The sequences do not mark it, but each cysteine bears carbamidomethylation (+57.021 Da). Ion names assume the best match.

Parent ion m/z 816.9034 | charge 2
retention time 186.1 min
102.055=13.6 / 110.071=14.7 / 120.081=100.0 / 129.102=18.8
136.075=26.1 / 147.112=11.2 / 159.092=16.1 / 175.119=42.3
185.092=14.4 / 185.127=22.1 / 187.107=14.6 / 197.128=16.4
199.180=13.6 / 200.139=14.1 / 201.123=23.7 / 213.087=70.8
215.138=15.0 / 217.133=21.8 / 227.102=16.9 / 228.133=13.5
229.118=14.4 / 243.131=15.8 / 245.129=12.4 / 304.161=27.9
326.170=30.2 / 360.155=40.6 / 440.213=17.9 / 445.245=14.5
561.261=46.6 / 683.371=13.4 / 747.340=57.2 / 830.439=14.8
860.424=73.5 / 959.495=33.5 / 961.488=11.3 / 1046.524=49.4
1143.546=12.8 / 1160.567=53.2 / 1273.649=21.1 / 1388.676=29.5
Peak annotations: 102.055 [Imm-E] | 120.081 [Imm-F] | 159.092 [Imm-W] | 175.119 [y_1+] | 185.092 [internal PD-CO] | 187.107 [internal SV] | 200.139 [internal LN-CO] | 201.123 [internal DL-CO] | 213.087 [internal PD] | 217.133 [a_2+] | 228.133 [internal LN] | 229.118 [internal DL] | 245.129 [b_2+] | 304.161 [y_2+] | 326.170 [internal PDL] | 360.155 [b_3+] | 440.213 [internal PDLN] | 561.261 [y_5+] | 747.340 [y_6+] | 860.424 [y_7+] | 959.495 [y_8+] | 1046.524 [y_9+] | 1143.546 [y_10-NH3+] | 1160.567 [y_10+] | 1273.649 [y_11+] | 1388.676 [y_12+]
Candidate: FPDLNSVLWGAEER
P(correct): 99%
Mods: none
Chemical formula: C74H109N19O23
Calculated mass: 1631.7944 Da
Error: -1.3 ppm
Cleavages seen: 10 of 13
Source protein: Adipocyte enhancer-binding protein 1 (AEBP1, Q8IUX7)
Position in protein: 702-715
Order taken from the database: F1-P2, G10-E12

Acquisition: Species: Homo sapiens. Recorded for this sample: material: breast tumour tissue (FFPE) spiked with super-SILAC mix. Frag. method: HCD.